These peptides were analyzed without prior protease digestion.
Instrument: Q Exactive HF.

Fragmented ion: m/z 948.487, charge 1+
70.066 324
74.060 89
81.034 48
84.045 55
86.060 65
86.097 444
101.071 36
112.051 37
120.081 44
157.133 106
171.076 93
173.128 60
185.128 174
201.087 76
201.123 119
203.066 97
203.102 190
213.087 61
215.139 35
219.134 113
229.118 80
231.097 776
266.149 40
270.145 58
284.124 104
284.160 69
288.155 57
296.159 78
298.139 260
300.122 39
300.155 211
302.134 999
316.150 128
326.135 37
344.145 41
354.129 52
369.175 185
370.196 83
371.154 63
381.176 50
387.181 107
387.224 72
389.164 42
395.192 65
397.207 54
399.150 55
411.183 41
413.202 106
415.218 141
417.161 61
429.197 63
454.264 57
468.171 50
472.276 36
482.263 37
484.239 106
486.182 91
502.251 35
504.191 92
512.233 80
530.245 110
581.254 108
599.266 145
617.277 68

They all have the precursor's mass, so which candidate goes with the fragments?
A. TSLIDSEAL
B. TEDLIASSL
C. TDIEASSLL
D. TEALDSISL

Choice D (TEALDSISL). For the b and y ions, the match counts are 0 for A, 2 for B, 2 for C and 6 for D.

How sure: 0.99
Annotation:
302.134  b3
231.097  b2
86.097  immonium L/I
298.139  int LDS-H2O
300.155  int ALD
203.102  a2
185.128  int AL
599.266  b6-H2O
415.218  b4
316.150  int LDS
201.123  y2-H2O
219.134  y2
530.245  b5
157.133  int AL-CO
203.066  int DS
74.060  a1
229.118  int LD
512.233  b5-H2O
201.087  int EA
387.224  a4
617.277  b6
429.197  int EALD
270.145  int SIS-H2O
288.155  int SIS
84.045  immonium E-H2O
397.207  b4-H2O
502.251  a5